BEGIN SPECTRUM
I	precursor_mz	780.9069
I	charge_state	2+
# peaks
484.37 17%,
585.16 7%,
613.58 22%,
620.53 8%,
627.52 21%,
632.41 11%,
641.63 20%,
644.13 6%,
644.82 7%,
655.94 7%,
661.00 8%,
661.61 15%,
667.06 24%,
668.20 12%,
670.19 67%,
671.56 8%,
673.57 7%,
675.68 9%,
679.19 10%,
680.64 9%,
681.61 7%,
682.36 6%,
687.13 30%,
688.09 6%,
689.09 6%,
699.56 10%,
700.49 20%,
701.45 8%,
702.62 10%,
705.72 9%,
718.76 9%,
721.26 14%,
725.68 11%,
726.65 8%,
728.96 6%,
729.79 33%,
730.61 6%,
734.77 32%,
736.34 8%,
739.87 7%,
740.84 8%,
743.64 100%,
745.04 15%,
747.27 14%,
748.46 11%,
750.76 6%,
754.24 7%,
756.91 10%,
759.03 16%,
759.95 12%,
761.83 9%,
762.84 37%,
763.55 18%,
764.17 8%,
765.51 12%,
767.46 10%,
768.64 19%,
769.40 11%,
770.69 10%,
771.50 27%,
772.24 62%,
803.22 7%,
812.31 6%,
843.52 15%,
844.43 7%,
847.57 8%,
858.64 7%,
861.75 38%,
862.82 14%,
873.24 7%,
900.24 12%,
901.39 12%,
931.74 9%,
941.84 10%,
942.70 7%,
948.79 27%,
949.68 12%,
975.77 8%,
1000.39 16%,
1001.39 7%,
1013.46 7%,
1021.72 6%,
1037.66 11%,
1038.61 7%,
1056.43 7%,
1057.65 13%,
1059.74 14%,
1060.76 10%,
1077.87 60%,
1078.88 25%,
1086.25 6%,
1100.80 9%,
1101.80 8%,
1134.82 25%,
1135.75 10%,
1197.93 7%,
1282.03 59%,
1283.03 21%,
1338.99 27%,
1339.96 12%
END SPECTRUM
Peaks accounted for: y5 at 484.37; y6 +E at 613.58; y7 +S at 700.49; y8 +A at 771.50; y10 +HE at 1037.66; b6 at 661.61; b8 +EA at 861.75; b9 +S at 948.79; b10 +E at 1077.87; b11 +G at 1134.82; b12 +F at 1282.03; b13 +G at 1338.99; b13²⁺ at 670.19; b14²⁺ +F at 743.64; y7-H2O at 682.36; b10-H2O at 1059.74; parent-H2O²⁺ at 772.24; y7 13C at 701.45; b8 13C at 862.82; b9 13C at 949.68; y10 13C at 1038.61; b10-H2O 13C at 1060.76; b10 13C at 1078.88; b11 13C at 1135.75; b12 13C at 1283.03; b13 13C at 1339.96
Sequence: LLLAIHEASEGFGFG
Certainty: high, 99%
PTMs: none | Calculated monoisotopic mass: 1559.7984 Da | Mass error: +0.5 ppm | Cleavages seen: 10 of 14 | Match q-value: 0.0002 | Measured neutral mass: 1559.799 Da | Order not fixed by the main ion series: L1-I5

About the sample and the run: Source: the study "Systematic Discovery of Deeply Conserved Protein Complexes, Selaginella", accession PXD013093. Sample: Selaginella moellendorffii. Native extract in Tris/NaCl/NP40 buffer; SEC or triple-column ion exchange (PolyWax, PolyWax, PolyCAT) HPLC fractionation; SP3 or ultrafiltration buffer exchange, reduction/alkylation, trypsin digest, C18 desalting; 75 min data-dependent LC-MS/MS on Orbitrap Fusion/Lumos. Conditions of this sample: run type: fraction series; material: green tissue; extract: native protein extract, size exclusion chromatography; fraction: SEC fraction 12. The peptides come from proteins digested with trypsin. The mass spectrometer was Orbitrap Fusion Lumos. The fragment scans are low resolution (about ±0.5 m/z).